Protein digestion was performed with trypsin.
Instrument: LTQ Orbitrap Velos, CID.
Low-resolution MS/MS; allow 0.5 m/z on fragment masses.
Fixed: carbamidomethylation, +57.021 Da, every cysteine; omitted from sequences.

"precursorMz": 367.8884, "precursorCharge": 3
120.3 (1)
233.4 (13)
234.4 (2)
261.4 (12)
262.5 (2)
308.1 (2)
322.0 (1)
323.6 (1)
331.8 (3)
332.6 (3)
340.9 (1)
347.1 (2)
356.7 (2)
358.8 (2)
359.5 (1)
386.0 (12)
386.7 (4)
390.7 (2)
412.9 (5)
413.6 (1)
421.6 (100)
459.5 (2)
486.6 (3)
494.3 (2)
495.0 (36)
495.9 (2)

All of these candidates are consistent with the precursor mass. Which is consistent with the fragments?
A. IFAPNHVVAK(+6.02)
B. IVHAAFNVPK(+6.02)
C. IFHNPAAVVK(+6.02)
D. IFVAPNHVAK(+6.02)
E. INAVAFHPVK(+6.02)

Answer: A

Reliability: 95%
Ions assigned:
  233.4 a2
  261.4 b2
  386.0 y7 2+
  421.6 y8 2+
  495.0 y9 2+